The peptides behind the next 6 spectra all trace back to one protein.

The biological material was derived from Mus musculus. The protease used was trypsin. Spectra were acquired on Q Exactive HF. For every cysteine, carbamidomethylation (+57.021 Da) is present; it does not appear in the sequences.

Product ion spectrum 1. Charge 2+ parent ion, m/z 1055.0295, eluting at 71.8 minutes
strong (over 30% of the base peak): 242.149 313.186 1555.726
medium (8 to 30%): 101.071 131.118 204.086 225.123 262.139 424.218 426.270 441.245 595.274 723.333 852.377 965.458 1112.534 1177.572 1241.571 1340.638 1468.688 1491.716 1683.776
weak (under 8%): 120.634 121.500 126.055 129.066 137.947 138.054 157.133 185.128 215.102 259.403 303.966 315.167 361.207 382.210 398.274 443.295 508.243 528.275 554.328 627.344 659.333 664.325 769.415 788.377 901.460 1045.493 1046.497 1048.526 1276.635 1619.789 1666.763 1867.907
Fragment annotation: 262.139 (y2) | 361.207 (y3) | 508.243 (y4) | 595.274 (y5) | 723.333 (y6) | 852.377 (y7) | 965.458 (y8) | 1112.534 (y9) | 1241.571 (y10) | 1340.638 (y11) | 1468.688 (y12) | 1555.726 (y13) | 1683.776 (y14) | 1867.907 (y16) | 242.149 (b2) | 313.186 (b3) | 426.270 (b4) | 554.328 (b5) | 769.415 (b7) | 659.333 (y6-CH4SO) | 788.377 (y7-CH4SO) | 901.460 (y8-CH4SO) | 1048.526 (y9-CH4SO) | 1177.572 (y10-CH4SO) | 1276.635 (y11-CH4SO) | 1619.789 (y14-CH4SO) | 1666.763 (y14-NH3) | 225.123 (b2-NH3) | 398.274 (a4) | 157.133 (int(AL-CO)) | 185.128 (int(AL)) | 215.102 (int(VD)) | 315.167 (int(SQV)) | 441.245 (int(QALQ)) | 101.071 (immonium Q)
Leading candidate: LQALQSQVEFLEQSM(+15.99)VDK
Confidence in the match: very high

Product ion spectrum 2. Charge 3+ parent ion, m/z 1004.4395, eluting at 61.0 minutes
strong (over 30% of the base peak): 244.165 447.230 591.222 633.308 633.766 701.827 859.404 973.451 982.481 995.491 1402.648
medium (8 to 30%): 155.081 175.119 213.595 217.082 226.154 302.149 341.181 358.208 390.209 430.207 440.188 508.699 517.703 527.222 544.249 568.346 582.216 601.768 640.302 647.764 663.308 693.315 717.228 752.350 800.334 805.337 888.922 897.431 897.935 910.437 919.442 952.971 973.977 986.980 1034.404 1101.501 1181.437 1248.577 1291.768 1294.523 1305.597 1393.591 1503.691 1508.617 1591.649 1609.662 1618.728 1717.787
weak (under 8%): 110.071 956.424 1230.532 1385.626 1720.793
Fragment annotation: 175.119 (y1) | 390.209 (y4) | 447.230 (y5) | 633.308 (y6) | 859.404 (y8) | 430.207 (y8 2+) | 973.451 (y9) | 1101.501 (y10) | 1248.577 (y11) | 1305.597 (y12) | 1402.648 (y13) | 701.827 (y13 2+) | 1503.691 (y14) | 752.350 (y14 2+) | 1618.728 (y15) | 1717.787 (y16) | 440.188 (b4) | 527.222 (b5) | 640.302 (b6) | 800.334 (b7) | 1034.404 (b9) | 517.703 (b9 2+) | 1181.437 (b10) | 591.222 (b10 2+) | 1294.523 (b11) | 647.764 (b11 2+) | 1393.591 (b12) | 1508.617 (b13) | 1609.662 (b14) | 805.337 (b14 2+) | 956.424 (y9-NH3) | 1385.626 (y13-NH3) | 693.315 (y13-NH3 2+) | 508.699 (b9-H2O 2+) | 582.216 (b10-H2O 2+) | 1591.649 (b14-H2O) | 155.081 (int(PG)) | 217.082 (int(DT)) | 302.149 (int(PGF)) | 544.249 (int(PGFQN)) | 110.071 (immonium H)
Leading candidate: SSQHSLCSM(+15.99)M(+15.99)IVDTPGFQNPEWGGSAR
Confidence in the match: very high

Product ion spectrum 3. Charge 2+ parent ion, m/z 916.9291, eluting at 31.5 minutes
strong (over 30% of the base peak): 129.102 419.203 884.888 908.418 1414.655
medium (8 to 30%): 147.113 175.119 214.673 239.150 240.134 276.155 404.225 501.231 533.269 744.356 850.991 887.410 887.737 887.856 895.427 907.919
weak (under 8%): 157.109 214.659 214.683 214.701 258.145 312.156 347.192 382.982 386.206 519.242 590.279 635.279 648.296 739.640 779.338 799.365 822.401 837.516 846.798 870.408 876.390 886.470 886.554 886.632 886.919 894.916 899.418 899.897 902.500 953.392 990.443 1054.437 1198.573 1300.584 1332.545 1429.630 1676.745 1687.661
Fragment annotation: 175.119 (y1) | 404.225 (y3) | 533.269 (y4) | 799.365 (y6) | 870.408 (y7) | 1198.573 (y10) | 1414.655 (y12) | 1676.745 (y14) | 419.203 (b3) | 635.279 (b5) | 1300.584 (b11) | 1429.630 (b12) | 157.109 (y1-H2O) | 907.919 (prec-H2O 2+) | 908.418 (prec-NH3 2+)
Leading candidate: RFDSELSQAHEETQR
Confidence in the match: very high

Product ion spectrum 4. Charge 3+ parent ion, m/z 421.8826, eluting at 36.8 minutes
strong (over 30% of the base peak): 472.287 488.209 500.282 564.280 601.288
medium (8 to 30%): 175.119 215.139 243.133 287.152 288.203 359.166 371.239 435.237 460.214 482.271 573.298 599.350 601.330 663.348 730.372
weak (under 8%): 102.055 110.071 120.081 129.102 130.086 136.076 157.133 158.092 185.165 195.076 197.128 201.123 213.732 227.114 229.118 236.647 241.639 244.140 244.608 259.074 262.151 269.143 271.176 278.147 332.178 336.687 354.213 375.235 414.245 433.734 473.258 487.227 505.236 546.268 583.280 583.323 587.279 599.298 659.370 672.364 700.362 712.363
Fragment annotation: 175.119 (y1) | 288.203 (y2) | 435.237 (y3) | 564.280 (y4) | 663.348 (y5) | 332.178 (y5 2+) | 244.140 (b2) | 359.166 (b3) | 488.209 (b4) | 244.608 (b4 2+) | 601.288 (b5) | 700.362 (b6) | 158.092 (y1-NH3) | 271.176 (y2-NH3) | 371.239 (y3-CH4SO) | 500.282 (y4-CH4SO) | 546.268 (y4-H2O) | 599.350 (y5-CH4SO) | 227.114 (b2-NH3) | 583.280 (b5-H2O) | 460.214 (a4) | 573.298 (a5) | 672.364 (a6) | 201.123 (int(VE-CO)) | 215.139 (int(EI-CO)) | 229.118 (int(VE)) | 243.133 (int(EI)) | 102.055 (immonium E)
Leading candidate: SRDEIVEM(+15.99)IR
Confidence in the match: very high

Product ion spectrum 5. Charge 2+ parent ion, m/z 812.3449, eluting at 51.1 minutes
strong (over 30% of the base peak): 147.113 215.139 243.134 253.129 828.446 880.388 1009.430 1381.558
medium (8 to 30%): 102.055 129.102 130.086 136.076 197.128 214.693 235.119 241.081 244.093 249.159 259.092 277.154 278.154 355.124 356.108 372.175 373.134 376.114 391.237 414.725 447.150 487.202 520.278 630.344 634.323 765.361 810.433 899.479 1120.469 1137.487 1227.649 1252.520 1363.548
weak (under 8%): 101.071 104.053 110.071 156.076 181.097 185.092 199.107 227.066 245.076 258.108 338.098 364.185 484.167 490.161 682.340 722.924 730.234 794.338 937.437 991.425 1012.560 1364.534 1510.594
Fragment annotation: 147.113 (y1) | 278.154 (y2) | 391.237 (y3) | 520.278 (y4) | 634.323 (y5) | 765.361 (y6) | 880.388 (y7) | 1009.430 (y8) | 1137.487 (y9) | 1252.520 (y10) | 1381.558 (y11) | 1510.594 (y12) | 243.134 (b2) | 372.175 (b3) | 487.202 (b4) | 129.102 (y1-H2O) | 130.086 (y1-NH3) | 991.425 (y8-H2O) | 1120.469 (y9-NH3) | 1363.548 (y11-H2O) | 1364.534 (y11-NH3) | 215.139 (a2) | 227.066 (int(ED-H2O)) | 241.081 (int(EE-H2O)) | 244.093 (int(DQ)) | 245.076 (int(ED)) | 258.108 (int(QE)) | 259.092 (int(EE)) | 355.124 (int(EDQ-H2O)) | 373.134 (int(EDQ)) | 376.114 (int(EDM)) | 490.161 (int(EDMN)) | 101.071 (immonium Q) | 102.055 (immonium E) | 104.053 (immonium M)
Leading candidate: LEEDQEDMNELMK
Confidence in the match: very high

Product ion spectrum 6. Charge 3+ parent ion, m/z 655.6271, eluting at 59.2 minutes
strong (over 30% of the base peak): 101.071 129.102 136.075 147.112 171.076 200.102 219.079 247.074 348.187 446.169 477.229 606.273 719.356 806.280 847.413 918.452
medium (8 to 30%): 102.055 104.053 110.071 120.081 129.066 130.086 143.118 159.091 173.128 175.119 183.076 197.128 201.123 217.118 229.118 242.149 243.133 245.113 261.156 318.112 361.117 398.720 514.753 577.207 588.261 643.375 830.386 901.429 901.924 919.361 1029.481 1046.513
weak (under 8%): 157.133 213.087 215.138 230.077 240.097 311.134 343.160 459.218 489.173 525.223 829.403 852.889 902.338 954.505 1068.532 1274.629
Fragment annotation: 147.112 (y1) | 261.156 (y2) | 348.187 (y3) | 477.229 (y4) | 606.273 (y5) | 719.356 (y6) | 847.413 (y7) | 918.452 (y8) | 1046.513 (y9) | 1274.629 (y11) | 247.074 (b2) | 318.112 (b3) | 446.169 (b4) | 577.207 (b5) | 806.280 (b7) | 919.361 (b8) | 129.102 (y1-H2O) | 130.086 (y1-NH3) | 459.218 (y4-H2O) | 588.261 (y5-H2O) | 829.403 (y7-H2O) | 830.386 (y7-NH3) | 901.429 (y8-NH3) | 1029.481 (y9-NH3) | 514.753 (y9-H2O 2+) | 902.338 (b8-NH3) | 219.079 (a2) | 200.102 (int(AQ)) | 201.123 (int(DL-CO)) | 215.138 (int(IE-CO)) | 229.118 (int(DL)) | 230.077 (int(ND)) | 242.149 (int(LQ)) | 243.133 (int(IE)) | 343.160 (int(NDL)) | 361.117 (int(MND)) | 489.173 (int(QMND)) | 101.071 (immonium Q) | 102.055 (immonium E) | 104.053 (immonium M)
Leading candidate: DMAQMNDLQAQIEESNK
Confidence in the match: very high

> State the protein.
Unconventional myosin-XVIIIa (Myo18a, Q9JMH9).